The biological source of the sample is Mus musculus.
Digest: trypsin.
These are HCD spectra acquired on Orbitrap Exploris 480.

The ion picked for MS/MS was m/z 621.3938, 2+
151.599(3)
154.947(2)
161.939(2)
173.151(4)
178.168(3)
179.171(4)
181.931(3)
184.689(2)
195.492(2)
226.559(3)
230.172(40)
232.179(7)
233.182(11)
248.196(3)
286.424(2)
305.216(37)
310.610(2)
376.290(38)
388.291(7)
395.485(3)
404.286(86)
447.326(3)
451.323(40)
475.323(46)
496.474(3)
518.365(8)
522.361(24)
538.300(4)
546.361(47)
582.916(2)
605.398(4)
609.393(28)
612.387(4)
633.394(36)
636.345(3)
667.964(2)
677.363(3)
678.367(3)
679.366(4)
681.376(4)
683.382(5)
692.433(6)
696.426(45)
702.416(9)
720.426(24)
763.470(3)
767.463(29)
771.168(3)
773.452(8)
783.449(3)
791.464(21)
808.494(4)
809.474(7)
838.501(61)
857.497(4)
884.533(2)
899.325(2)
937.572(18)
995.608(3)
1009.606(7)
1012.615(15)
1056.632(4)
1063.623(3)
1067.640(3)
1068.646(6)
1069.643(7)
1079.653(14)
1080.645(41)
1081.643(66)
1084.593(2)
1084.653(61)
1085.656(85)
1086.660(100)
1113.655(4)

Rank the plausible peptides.
(tmtpro)-VAASSAK(tmtpro) (near certain)

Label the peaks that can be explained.
| m/z | ion |
|---|---|
| 451.323 | y1 |
| 522.361 | y2 |
| 609.393 | y3 |
| 696.426 | y4 |
| 767.463 | y5 |
| 838.501 | y6 |
| 404.286 | b1 |
| 475.323 | b2 |
| 546.361 | b3 |
| 633.394 | b4 |
| 720.426 | b5 |
| 791.464 | b6 |
| 702.416 | b5-H2O |
| 773.452 | b6-H2O |
| 376.290 | a1 |
| 447.326 | a2 |
| 518.365 | a3 |
| 605.398 | a4 |
| 692.433 | a5 |
| 763.470 | a6 |
| 612.387 | p-H2O^2 |
| 305.216 | intact tag |

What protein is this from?
Methylglutaconyl-CoA hydratase, mitochondrial (Auh, Q9JLZ3), residues 173 to 179.

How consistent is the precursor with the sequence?
theoretical_mz=621.3891; error=+7.6 ppm.